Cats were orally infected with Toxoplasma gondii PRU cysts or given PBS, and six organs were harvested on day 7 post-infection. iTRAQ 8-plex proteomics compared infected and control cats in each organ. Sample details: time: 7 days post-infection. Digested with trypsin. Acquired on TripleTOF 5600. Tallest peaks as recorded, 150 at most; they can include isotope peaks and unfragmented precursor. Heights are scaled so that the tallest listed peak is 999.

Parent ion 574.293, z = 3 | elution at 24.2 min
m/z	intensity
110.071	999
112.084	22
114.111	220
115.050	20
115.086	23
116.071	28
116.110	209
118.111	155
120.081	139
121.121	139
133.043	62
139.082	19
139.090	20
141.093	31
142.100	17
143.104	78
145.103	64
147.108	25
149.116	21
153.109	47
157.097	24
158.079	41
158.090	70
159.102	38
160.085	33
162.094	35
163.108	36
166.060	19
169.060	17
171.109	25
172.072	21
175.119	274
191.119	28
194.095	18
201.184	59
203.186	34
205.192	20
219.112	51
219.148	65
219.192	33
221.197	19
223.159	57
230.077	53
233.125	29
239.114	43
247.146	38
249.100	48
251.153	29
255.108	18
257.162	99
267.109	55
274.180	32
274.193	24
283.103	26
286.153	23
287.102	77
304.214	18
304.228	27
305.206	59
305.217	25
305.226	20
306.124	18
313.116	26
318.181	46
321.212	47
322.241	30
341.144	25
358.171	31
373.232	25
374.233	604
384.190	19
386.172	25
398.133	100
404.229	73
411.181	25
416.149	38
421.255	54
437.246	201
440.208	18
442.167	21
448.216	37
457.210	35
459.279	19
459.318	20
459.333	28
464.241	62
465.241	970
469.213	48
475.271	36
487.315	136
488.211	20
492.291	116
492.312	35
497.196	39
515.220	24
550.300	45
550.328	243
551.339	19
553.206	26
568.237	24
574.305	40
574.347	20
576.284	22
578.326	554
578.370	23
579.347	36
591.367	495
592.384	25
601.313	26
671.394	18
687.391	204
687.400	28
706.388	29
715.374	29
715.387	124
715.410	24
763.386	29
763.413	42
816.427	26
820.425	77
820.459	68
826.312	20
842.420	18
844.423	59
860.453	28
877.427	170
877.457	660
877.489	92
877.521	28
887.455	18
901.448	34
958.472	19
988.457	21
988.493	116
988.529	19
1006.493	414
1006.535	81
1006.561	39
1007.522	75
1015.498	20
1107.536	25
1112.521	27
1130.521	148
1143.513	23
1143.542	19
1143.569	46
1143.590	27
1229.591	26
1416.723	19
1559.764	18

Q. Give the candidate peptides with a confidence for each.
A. (itraq8)-C(cam)LHEGGGDVAFVR [confident]

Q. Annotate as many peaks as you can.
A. immonium H at 110.07, reporter at 114.11, GG internal at 115.05, reporter at 116.11, reporter at 118.11, reporter at 121.12, immonium C(cam) at 133.04, y1-NH3 at 158.09, GGG internal at 172.07, y1 at 175.12, AF-CO internal at 191.12, AF internal at 219.11, FV-CO internal at 219.15, GGD internal at 230.08, HE-CO internal at 239.11, FV internal at 247.15, HE-H2O internal at 249.10, y2-NH3 at 257.16, HE internal at 267.11, y2 at 274.19, VAF internal at 318.18, y3-NH3 at 404.23, y3 at 421.26, a1 at 437.25, b1 at 465.24, y4-NH3 at 475.27, y4 at 492.29, a2 at 550.33, b2 at 578.33, y5 at 591.37, a3 at 687.39, y6 at 706.39, b3 at 715.39, y7 at 763.41, y8 at 820.43, b4 at 844.42, y9 at 877.46, b5 at 901.45, b6 at 958.47, y10-H2O at 988.49, y10 at 1006.49, b7 at 1015.50, b8-H2O at 1112.52, b8 at 1130.52, y11 at 1143.57, b9 at 1229.59

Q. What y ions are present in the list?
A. y1, y2, y3, y4, y5, y6, y7, y8, y9, y10 and y11.

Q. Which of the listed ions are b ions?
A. b1, b2, b3, b4, b5, b6, b7, b8 and b9.

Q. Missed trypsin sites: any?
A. No missed cleavages.